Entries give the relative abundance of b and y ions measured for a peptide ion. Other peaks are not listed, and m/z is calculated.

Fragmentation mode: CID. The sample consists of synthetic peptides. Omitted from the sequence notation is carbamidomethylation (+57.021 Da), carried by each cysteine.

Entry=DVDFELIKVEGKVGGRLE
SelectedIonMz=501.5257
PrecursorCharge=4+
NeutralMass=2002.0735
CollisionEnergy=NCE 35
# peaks
148.060 : 22 [y(1)]
209.126 : 5 [y(3)^2]
215.103 : 397 [b(2)]
253.489 : 7 [y(7)^3]
261.145 : 16 [y(2)]
266.148 : 5 [y(5)^2]
272.496 : 10 [y(8)^3]
315.682 : 44 [y(6)^2]
330.130 : 55 [b(3)]
391.231 : 96 [y(11)^3]
408.240 : 159 [y(8)^2]
417.246 : 26 [y(3)]
428.926 : 72 [y(12)^3]
458.582 : 57 [b(12)^3]
466.621 : 94 [y(13)^3]
474.267 : 109 [y(4)]
477.198 : 42 [b(4)]
480.755 : 59 [b(8)^2]
522.296 : 86 [y(10)^2]
529.619 : 14 [b(15)^3]
530.290 : 15 [b(9)^2]
531.289 : 41 [y(5)]
558.658 : 1000 [y(15)^3]
581.653 : 24 [b(16)^3]
586.343 : 31 [y(11)^2]
594.811 : 17 [b(10)^2]
606.241 : 17 [b(5)]
619.347 : 61 [b(17)^3]
623.322 : 21 [b(11)^2]
630.023 : 82 [y(17)^3]
630.357 : 96 [y(6)]
642.885 : 43 [y(12)^2]
687.369 : 24 [b(12)^2]
699.427 : 31 [y(13)^2]
719.325 : 8 [b(6)]
758.452 : 14 [y(7)]
763.949 : 23 [y(14)^2]
765.414 : 15 [b(14)^2]
815.473 : 8 [y(8)]
832.409 : 19 [b(7)]
837.483 : 7 [y(15)^2]
928.517 : 1 [b(17)^2]
944.516 : 1 [y(9)]
944.531 : 1 [y(17)^2]
960.504 : 2 [b(8)]
1059.572 : 1 [b(9)]
1188.615 : 1 [b(10)]
1245.636 : 1 [b(11)]
END

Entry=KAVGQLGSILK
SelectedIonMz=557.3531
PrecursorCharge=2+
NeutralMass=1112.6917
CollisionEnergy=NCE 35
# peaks
200.139 : 93 [b(2)]
259.171 : 18 [y(5)^2]
260.197 : 347 [y(2)]
299.190 : 131 [b(6)^2]
299.208 : 131 [b(3)]
356.229 : 86 [b(4)]
371.216 : 86 [b(8)^2]
373.281 : 99 [y(3)]
379.742 : 13 [y(7)^2]
408.253 : 35 [y(8)^2]
427.758 : 51 [b(9)^2]
457.787 : 109 [y(9)^2]
460.313 : 87 [y(4)]
484.288 : 176 [b(5)]
484.300 : 176 [b(10)^2]
493.306 : 104 [y(10)^2]
517.334 : 427 [y(5)]
597.372 : 183 [b(6)]
630.419 : 250 [y(6)]
654.393 : 72 [b(7)]
741.425 : 226 [b(8)]
758.477 : 132 [y(7)]
815.499 : 618 [y(8)]
854.509 : 649 [b(9)]
914.567 : 731 [y(9)]
967.594 : 821 [b(10)]
985.604 : 1000 [y(10)]
END

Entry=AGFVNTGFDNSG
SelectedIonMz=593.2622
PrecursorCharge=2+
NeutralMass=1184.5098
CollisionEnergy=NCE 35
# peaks
276.134 : 192 [b(3)]
277.114 : 106 [y(3)]
375.203 : 514 [b(4)]
392.141 : 311 [y(4)]
489.246 : 523 [b(5)]
539.210 : 178 [y(5)]
647.315 : 102 [b(7)]
697.279 : 491 [y(7)]
794.383 : 479 [b(8)]
811.322 : 1000 [y(8)]
909.410 : 100 [b(9)]
910.390 : 156 [y(9)]
1023.453 : 108 [b(10)]
1057.458 : 10 [y(10)]
1110.485 : 3 [b(11)]
1114.480 : 7 [y(11)]
END

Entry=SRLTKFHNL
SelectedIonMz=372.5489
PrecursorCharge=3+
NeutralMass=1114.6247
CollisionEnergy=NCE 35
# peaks
132.102 : 37 [y(1)]
179.116 : 1 [b(3)^2]
192.106 : 1 [y(3)^2]
229.640 : 82 [b(4)^2]
244.140 : 31 [b(2)]
246.145 : 85 [y(2)]
265.640 : 31 [y(4)^2]
367.221 : 11 [b(6)^2]
380.211 : 8 [y(6)^2]
383.204 : 17 [y(3)]
435.751 : 1000 [b(7)^2]
458.272 : 110 [b(4)]
530.272 : 109 [y(4)]
586.367 : 29 [b(5)]
658.367 : 14 [y(5)]
733.436 : 7 [b(6)]
759.415 : 2 [y(6)]
870.494 : 1 [b(7)]
END

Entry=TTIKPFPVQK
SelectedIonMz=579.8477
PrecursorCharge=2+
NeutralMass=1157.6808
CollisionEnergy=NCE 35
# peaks
203.103 : 34 [b(2)]
271.171 : 9 [b(5)^2]
275.171 : 56 [y(2)]
316.187 : 36 [b(3)]
358.211 : 13 [y(6)^2]
374.240 : 30 [y(3)]
393.231 : 46 [b(7)^2]
422.258 : 72 [y(7)^2]
444.282 : 68 [b(4)]
471.293 : 157 [y(4)]
478.800 : 163 [y(8)^2]
529.324 : 128 [y(9)^2]
541.334 : 30 [b(5)]
618.361 : 79 [y(5)]
688.403 : 122 [b(6)]
715.414 : 1000 [y(6)]
785.456 : 32 [b(7)]
843.509 : 165 [y(7)]
884.524 : 133 [b(8)]
956.593 : 63 [y(8)]
1012.583 : 155 [b(9)]
END

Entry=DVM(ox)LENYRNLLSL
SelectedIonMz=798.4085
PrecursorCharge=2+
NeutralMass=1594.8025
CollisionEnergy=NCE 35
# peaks
332.218 : 27 [y(3)]
358.227 : 1 [y(6)^2]
362.138 : 21 [b(3)]
445.302 : 4 [y(4)]
475.222 : 17 [b(4)]
519.240 : 4 [b(8)^2]
559.345 : 13 [y(5)]
561.301 : 3 [y(9)^2]
576.261 : 46 [b(9)^2]
604.265 : 31 [b(5)]
617.843 : 3 [y(10)^2]
632.803 : 567 [b(10)^2]
689.345 : 1000 [b(11)^2]
691.361 : 34 [y(11)^2]
715.446 : 77 [y(6)]
732.861 : 579 [b(12)^2]
740.895 : 14 [y(12)^2]
878.509 : 29 [y(7)]
881.371 : 32 [b(7)]
992.552 : 52 [y(8)]
1037.472 : 42 [b(8)]
1121.595 : 27 [y(9)]
1151.515 : 34 [b(9)]
1234.679 : 21 [y(10)]
1264.599 : 163 [b(10)]
1377.683 : 153 [b(11)]
1381.714 : 3 [y(11)]
1464.715 : 1 [b(12)]
END

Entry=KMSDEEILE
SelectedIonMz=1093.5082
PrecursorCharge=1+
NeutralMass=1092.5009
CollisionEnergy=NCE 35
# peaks
347.175 : 5 [b(3)]
374.229 : 17 [y(3)]
462.202 : 68 [b(4)]
503.271 : 2 [y(4)]
591.244 : 53 [b(5)]
632.314 : 4 [y(5)]
720.287 : 154 [b(6)]
747.341 : 1 [y(6)]
833.371 : 679 [b(7)]
834.373 : 38 [y(7)]
946.455 : 1000 [b(8)]
965.413 : 20 [y(8)]
END

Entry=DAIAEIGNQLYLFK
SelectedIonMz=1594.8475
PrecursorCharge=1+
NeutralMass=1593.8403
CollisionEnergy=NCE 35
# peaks
500.235 : 43 [b(5)]
570.329 : 135 [y(4)]
613.319 : 139 [b(6)]
670.341 : 37 [b(7)]
683.413 : 162 [y(5)]
784.384 : 86 [b(8)]
811.471 : 120 [y(6)]
912.442 : 276 [b(9)]
925.514 : 158 [y(7)]
982.536 : 505 [y(8)]
1025.526 : 340 [b(10)]
1095.620 : 491 [y(9)]
1188.589 : 319 [b(11)]
1224.662 : 184 [y(10)]
1295.699 : 275 [y(11)]
1301.674 : 222 [b(12)]
1408.783 : 116 [y(12)]
1448.742 : 147 [b(13)]
1479.821 : 1000 [y(13)]
END

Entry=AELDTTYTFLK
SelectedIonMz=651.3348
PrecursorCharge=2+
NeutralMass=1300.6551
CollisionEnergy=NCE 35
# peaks
201.087 : 170 [b(2)]
260.197 : 34 [y(2)]
314.171 : 116 [b(3)]
407.265 : 120 [y(3)]
429.198 : 134 [b(4)]
437.239 : 3 [y(7)^2]
508.313 : 190 [y(4)]
530.246 : 129 [b(5)]
551.295 : 294 [y(9)^2]
615.816 : 43 [y(10)^2]
631.293 : 107 [b(6)]
671.376 : 263 [y(5)]
772.424 : 292 [y(6)]
794.357 : 90 [b(7)]
873.472 : 406 [y(7)]
895.404 : 64 [b(8)]
988.499 : 699 [y(8)]
1042.473 : 41 [b(9)]
1101.583 : 1000 [y(9)]
1155.557 : 96 [b(10)]
END

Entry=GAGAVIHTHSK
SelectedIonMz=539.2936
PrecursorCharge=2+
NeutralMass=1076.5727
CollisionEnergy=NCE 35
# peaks
186.087 : 26 [b(3)]
234.145 : 49 [y(2)]
257.124 : 126 [b(4)]
305.159 : 17 [y(5)^2]
354.195 : 21 [b(8)^2]
356.193 : 166 [b(5)]
361.701 : 59 [y(6)^2]
371.204 : 77 [y(3)]
411.235 : 85 [y(7)^2]
422.725 : 51 [b(9)^2]
446.754 : 1000 [y(8)^2]
466.241 : 117 [b(10)^2]
469.277 : 75 [b(6)]
472.251 : 173 [y(4)]
475.264 : 292 [y(9)^2]
510.783 : 209 [y(10)^2]
606.336 : 145 [b(7)]
609.310 : 283 [y(5)]
707.383 : 98 [b(8)]
722.394 : 436 [y(6)]
821.463 : 159 [y(7)]
844.442 : 124 [b(9)]
892.500 : 96 [y(8)]
931.474 : 178 [b(10)]
949.521 : 91 [y(9)]
1020.559 : 2 [y(10)]
END

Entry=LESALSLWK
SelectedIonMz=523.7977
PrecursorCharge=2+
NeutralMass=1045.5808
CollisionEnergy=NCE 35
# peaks
147.113 : 1 [y(1)]
243.134 : 335 [b(2)]
323.700 : 1 [y(5)^2]
330.166 : 39 [b(3)]
333.192 : 49 [y(2)]
359.218 : 1 [y(6)^2]
401.203 : 23 [b(4)]
402.734 : 9 [y(7)^2]
446.276 : 24 [y(3)]
467.256 : 4 [y(8)^2]
533.308 : 124 [y(4)]
601.319 : 10 [b(6)]
646.392 : 96 [y(5)]
714.403 : 17 [b(7)]
717.429 : 64 [y(6)]
804.461 : 1000 [y(7)]
900.483 : 31 [b(8)]
933.504 : 40 [y(8)]
END

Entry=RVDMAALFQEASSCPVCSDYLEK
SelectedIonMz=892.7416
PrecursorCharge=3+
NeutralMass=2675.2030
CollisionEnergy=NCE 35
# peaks
256.177 : 1 [b(2)]
276.155 : 29 [y(2)]
287.144 : 1 [b(5)^2]
322.663 : 4 [b(6)^2]
334.169 : 1 [y(5)^2]
371.204 : 15 [b(3)]
379.205 : 4 [b(7)^2]
389.239 : 64 [y(3)]
452.739 : 28 [b(8)^2]
457.700 : 7 [y(7)^2]
502.244 : 21 [b(4)]
507.234 : 6 [y(8)^2]
516.768 : 15 [b(9)^2]
552.303 : 73 [y(4)]
555.760 : 286 [y(9)^2]
573.281 : 36 [b(5)]
581.290 : 153 [b(10)^2]
616.808 : 178 [b(11)^2]
635.776 : 254 [y(10)^2]
644.318 : 108 [b(6)]
660.324 : 142 [b(12)^2]
667.330 : 66 [y(5)]
679.292 : 76 [y(11)^2]
703.840 : 60 [b(13)^2]
722.808 : 94 [y(12)^2]
754.362 : 208 [y(6)]
757.403 : 294 [b(7)]
758.326 : 198 [y(13)^2]
783.856 : 311 [b(14)^2]
822.848 : 41 [y(14)^2]
832.382 : 34 [b(15)^2]
881.916 : 209 [b(16)^2]
886.877 : 10 [y(15)^2]
904.471 : 151 [b(8)]
914.392 : 283 [y(7)]
960.411 : 141 [y(16)^2]
961.932 : 87 [b(17)^2]
1005.448 : 36 [b(18)^2]
1013.461 : 42 [y(8)]
1016.953 : 28 [y(17)^2]
1032.530 : 70 [b(9)]
1052.472 : 16 [y(18)^2]
1062.961 : 90 [b(19)^2]
1087.990 : 11 [y(19)^2]
1110.514 : 1000 [y(9)]
1144.493 : 184 [b(20)^2]
1153.510 : 21 [y(20)^2]
1161.572 : 79 [b(10)]
1201.035 : 204 [b(21)^2]
1232.609 : 101 [b(11)]
1260.558 : 10 [y(22)^2]
1265.556 : 302 [b(22)^2]
1270.544 : 226 [y(10)]
1319.641 : 69 [b(12)]
1357.576 : 93 [y(11)]
1406.673 : 73 [b(13)]
1444.608 : 83 [y(12)]
1515.645 : 30 [y(13)]
1566.704 : 76 [b(14)]
1644.688 : 8 [y(14)]
1663.757 : 1 [b(15)]
1762.825 : 2 [b(16)]
1772.747 : 4 [y(15)]
END

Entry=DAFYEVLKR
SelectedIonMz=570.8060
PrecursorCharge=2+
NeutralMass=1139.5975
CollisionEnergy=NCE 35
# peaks
175.119 : 71 [y(1)]
187.071 : 45 [b(2)]
258.187 : 4 [y(4)^2]
303.214 : 97 [y(2)]
322.708 : 21 [y(5)^2]
334.140 : 210 [b(3)]
404.240 : 205 [y(6)^2]
416.298 : 184 [y(3)]
477.774 : 1000 [y(7)^2]
497.203 : 55 [b(4)]
513.293 : 692 [y(8)^2]
515.366 : 289 [y(4)]
626.246 : 94 [b(5)]
644.409 : 531 [y(5)]
725.314 : 99 [b(6)]
807.472 : 705 [y(6)]
838.398 : 48 [b(7)]
954.541 : 140 [y(7)]
966.493 : 6 [b(8)]
1025.578 : 1 [y(8)]
END

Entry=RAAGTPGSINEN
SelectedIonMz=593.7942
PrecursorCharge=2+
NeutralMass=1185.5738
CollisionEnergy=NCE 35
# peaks
228.146 : 19 [b(2)]
262.103 : 28 [y(2)]
299.183 : 36 [b(3)]
349.683 : 1 [b(8)^2]
356.204 : 26 [b(4)]
376.146 : 151 [y(3)]
406.225 : 5 [b(9)^2]
457.252 : 1000 [b(5)]
463.246 : 42 [b(10)^2]
489.230 : 51 [y(4)]
527.767 : 576 [b(11)^2]
554.305 : 14 [b(6)]
576.262 : 200 [y(5)]
611.326 : 43 [b(7)]
633.284 : 14 [y(6)]
698.358 : 118 [b(8)]
730.337 : 974 [y(7)]
811.442 : 451 [b(9)]
831.384 : 36 [y(8)]
888.406 : 47 [y(9)]
925.485 : 141 [b(10)]
959.443 : 22 [y(10)]
1054.528 : 130 [b(11)]
END